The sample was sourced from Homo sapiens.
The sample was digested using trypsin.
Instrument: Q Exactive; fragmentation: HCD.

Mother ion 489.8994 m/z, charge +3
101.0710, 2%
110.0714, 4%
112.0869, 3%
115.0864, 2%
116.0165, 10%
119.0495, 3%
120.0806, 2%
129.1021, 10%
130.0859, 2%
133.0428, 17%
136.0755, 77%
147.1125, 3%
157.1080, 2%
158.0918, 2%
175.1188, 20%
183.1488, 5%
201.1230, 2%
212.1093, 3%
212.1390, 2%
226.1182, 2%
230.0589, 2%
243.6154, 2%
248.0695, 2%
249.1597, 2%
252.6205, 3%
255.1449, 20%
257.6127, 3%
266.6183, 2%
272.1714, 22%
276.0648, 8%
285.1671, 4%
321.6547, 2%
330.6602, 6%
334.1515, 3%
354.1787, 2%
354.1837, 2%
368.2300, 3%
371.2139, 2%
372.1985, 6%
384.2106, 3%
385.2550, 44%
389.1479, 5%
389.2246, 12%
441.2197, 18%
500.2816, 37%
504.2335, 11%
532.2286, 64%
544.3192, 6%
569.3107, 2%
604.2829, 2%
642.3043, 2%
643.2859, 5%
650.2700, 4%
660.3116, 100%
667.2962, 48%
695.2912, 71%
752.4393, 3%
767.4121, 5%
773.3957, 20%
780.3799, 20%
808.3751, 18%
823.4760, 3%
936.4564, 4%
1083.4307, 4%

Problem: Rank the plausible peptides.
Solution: RQSC[+57.0215]YLC[+57.0215]DLPR [high, 99%]

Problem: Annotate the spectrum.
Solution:
mz,ion
660.3116,y5
136.0755,imm Y
695.2912,b5
532.2286,b4
667.2962,a5
385.2550,y3
500.2816,y4
272.1714,y2
773.3957,y6
780.3799,a6
175.1188,y1
255.1449,y2-NH3
808.3751,b6
133.0428,imm C(cam)
504.2335,a4
276.0648,internal C[+57.0215]D
330.6602,y5++
372.1985,b3
643.2859,y5-NH3
389.1479,internal LC[+57.0215]D
936.4564,y7
285.1671,b2
1083.4307,b8
257.6127,b4-H2O++
368.2300,y3-NH3
112.0869,imm R-NH3
158.0918,y1-NH3
157.1080,y1-H2O
266.6183,b4++
642.3043,y5-H2O
230.0589,internal SC[+57.0215]-H2O
321.6547,y5-H2O++
101.0710,imm Q
354.1837,b3-H2O
248.0695,internal SC[+57.0215]

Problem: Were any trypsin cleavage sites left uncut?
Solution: 1; cleavage was missed after R1.

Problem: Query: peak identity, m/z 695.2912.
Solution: mz=695.2912; ion=b5; description=the first 5 residues (RQSCY), charge 1+

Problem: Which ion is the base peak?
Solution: The peak at m/z 660.3116 is the ion y5, which here means the last 5 residues (CDLPR), charge 1+.